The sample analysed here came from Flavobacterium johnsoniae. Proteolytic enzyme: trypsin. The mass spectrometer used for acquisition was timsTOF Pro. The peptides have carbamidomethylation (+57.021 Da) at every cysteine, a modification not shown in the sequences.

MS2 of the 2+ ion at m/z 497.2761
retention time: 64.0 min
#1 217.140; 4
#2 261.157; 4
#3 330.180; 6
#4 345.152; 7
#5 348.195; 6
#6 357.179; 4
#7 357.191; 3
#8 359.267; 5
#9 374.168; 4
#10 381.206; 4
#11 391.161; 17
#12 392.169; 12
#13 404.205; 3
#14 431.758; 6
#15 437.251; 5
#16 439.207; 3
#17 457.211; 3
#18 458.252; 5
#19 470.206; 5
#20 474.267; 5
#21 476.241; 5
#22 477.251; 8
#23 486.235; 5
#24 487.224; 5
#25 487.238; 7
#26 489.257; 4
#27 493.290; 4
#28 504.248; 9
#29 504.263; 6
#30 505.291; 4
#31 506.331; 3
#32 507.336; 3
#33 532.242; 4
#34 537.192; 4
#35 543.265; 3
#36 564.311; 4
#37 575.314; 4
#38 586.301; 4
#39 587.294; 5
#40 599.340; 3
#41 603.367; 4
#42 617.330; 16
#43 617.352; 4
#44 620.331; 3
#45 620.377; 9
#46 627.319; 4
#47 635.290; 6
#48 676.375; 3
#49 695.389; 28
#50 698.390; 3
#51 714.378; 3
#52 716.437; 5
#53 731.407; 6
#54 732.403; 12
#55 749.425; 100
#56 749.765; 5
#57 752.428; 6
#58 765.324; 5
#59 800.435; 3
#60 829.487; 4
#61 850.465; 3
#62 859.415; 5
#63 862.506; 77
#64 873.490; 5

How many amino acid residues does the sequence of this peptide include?
Its length is 8 residues.

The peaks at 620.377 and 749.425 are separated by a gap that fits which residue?
With a residue mass of 129.043, glutamate (E) matches the gap of 129.048.

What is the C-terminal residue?
Lysine [K].

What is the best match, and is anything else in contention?
MLENFLVK
Reliability: 99%
Alternatives: none

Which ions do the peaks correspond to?
* 749.425 = y6
* 862.506 = y7
* 391.161 = int(ENF)
* 732.403 = y6-NH3
* 504.248 = int(LENF)
* 620.377 = y5
* 731.407 = y6-H2O
* 635.290 = b5
* 431.758 = y7++
* 359.267 = y3
* 470.206 = b4-H2O
* 357.179 = int(LEN)
* 374.168 = b3
* 217.140 = a2
* 506.331 = y4

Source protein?
GMP synthase [glutamine-hydrolyzing] (guaA, A5FHB4), residues 179 to 186.

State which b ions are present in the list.
b3 and b5.

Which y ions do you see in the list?
y3, y4, y5, y6 and y7.